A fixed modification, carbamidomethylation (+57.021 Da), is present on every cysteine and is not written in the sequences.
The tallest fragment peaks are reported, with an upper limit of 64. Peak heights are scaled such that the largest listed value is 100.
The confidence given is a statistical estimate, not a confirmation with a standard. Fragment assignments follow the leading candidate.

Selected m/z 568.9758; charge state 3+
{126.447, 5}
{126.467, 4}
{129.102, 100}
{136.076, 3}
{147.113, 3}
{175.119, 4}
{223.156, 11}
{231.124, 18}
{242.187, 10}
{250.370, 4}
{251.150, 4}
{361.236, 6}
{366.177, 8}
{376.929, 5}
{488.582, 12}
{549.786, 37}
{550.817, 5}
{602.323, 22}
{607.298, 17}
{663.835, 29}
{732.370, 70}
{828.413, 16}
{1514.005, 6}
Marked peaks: 175.119 y1, 602.323 y6, 828.413 y8, 549.786 y10 2+, 607.298 y11 2+, 663.835 y12 2+, 732.370 y13 2+, 488.582 y13 3+, 242.187 b2, 361.236 b3-H2O, 223.156 HI-CO internal, 251.150 HI internal, 366.177 HID internal
Rank 1: IKHIDNRPEPTATGR (99%)
Formula: C72H121N25O23
Calculated mass: 1703.9067 Da
Matched intensity: 62%
Backbone bonds with an ion: 7 of 14
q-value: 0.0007
Precursor neutral mass: 1703.906 Da
Order not fixed by the main ion series: I1-K2, N6-R7, P8-E9, P10-G14

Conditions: The sample was obtained from Sordaria macrospora. Mycelium ground in liquid nitrogen, buffer extraction, ethanol precipitation, trypsin or GluC digestion; fractionated peptides on Ultimate 3000 nanoLC with Q Exactive HF, or unfractionated on Orbitrap Fusion Lumos for label-free quantification and PRM; PEAKS searches. The sample: strain: R19027 (wild type); genotype: wild type; genome: PRJNA391581; material: mycelium; time: 7 days; medium: BMM liquid medium; method: trypsin digestion, pH 8. Digestion protease: trypsin.